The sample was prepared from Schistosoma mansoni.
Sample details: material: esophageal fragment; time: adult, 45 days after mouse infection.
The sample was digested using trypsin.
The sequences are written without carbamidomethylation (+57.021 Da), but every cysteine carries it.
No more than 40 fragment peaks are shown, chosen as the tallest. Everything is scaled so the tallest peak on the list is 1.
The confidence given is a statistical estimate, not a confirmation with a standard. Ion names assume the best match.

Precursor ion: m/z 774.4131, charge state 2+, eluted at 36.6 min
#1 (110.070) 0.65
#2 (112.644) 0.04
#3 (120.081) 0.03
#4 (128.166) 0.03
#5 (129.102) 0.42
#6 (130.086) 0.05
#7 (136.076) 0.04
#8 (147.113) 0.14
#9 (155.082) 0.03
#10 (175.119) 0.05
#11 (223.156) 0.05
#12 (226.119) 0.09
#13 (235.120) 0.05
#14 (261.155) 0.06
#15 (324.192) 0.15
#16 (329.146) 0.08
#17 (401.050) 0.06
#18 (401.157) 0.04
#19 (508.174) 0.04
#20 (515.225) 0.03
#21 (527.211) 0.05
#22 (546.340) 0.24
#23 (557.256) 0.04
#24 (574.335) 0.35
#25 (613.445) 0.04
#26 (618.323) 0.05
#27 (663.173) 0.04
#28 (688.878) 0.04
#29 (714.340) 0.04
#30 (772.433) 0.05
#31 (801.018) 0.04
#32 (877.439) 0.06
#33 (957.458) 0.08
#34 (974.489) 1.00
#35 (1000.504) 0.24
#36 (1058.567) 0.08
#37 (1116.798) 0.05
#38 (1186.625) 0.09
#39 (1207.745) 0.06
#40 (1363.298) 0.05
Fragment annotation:
- 147.113: y1
- 261.155: y2
- 618.323: y5
- 877.439: y8
- 974.489: y9
- 324.192: b3
- 574.335: b5
- 772.433: b7
- 1058.567: b10
- 1186.625: b11
- 129.102: y1-H2O
- 130.086: y1-NH3
- 957.458: y9-NH3
- 546.340: a5
- 235.120: HP internal
- 110.070: imm H
Matches:
* [-17.0265]-QIVIHPTASQQTNK - firm, 99%
Calculated mass: 1546.8104 Da | Precursor error: +0.8 ppm | Matched intensity: 73% | Backbone bonds with an ion: 9 of 13 | Taxon: Schistosoma mansoni | Measured neutral mass: 1546.812 Da | Order not fixed by the main ion series: Q1-V3, I4-H5, A8-S9